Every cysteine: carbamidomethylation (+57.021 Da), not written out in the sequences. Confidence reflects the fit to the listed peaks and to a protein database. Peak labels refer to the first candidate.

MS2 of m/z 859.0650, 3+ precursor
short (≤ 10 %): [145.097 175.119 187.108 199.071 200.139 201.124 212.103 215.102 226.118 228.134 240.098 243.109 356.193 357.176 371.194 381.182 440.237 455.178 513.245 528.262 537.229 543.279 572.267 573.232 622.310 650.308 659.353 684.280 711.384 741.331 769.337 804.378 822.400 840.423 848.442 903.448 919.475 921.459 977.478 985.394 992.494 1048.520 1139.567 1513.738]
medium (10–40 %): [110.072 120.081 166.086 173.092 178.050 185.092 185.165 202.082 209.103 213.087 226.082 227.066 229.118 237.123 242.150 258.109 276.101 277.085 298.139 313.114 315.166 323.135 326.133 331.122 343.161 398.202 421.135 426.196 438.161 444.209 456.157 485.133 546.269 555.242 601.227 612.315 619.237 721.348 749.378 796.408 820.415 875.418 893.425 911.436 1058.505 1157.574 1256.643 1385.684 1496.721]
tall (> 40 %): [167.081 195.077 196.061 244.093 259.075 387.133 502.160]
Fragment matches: {"b2-H2O": 259.075, "b4-H2O": 502.160, "b3-H2O": 387.133, "y10": 1157.574, "b2": 277.085, "y9": 1058.505, "y5": 546.269, "b2-CH4SO": 213.087, "imm. H": 110.072, "int ESN-H2O": 313.114, "y7": 796.408, "imm. F": 120.081, "y12": 1385.684, "y1": 166.086, "int SNL": 315.166, "y11": 1256.643, "y8": 911.436, "y2": 237.123, "int ESN": 331.122, "b5-H2O": 601.227, "y8-H2O": 893.425, "int QDV": 343.161, "y13-NH3": 1496.721, "int ESNL": 444.209, "b5": 619.237, "b5-CH4SO": 555.242, "y6": 659.353, "int QEV": 357.176, "int LQE": 371.194, "int FDHL": 513.245, "b6-CH4SO": 684.280, "y13": 1513.738, "y10-H2O": 1139.567, "y5-H2O": 528.262, "int NLQ": 356.193}
Best candidate: EM[+15.9949]QDVESNLQEVVFDHLHATAF
Confidence in the match: high, 99%
Other contenders: none found
Explained intensity: 46%; Specificity: one end was not made by the enzyme

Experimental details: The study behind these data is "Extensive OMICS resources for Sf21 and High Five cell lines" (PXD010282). Species listed for the study: Spodoptera frugiperda and Trichoplusia ni. Sample conditions: strain: Sf21; material: cells; extract: tryptic peptides, high pH reversed-phase prefractionated; method: MaxQuant Andromeda peak list, HCD FTMS. Digestion: trypsin. Fragments with a clear isotope pattern were recalculated as singly charged ions.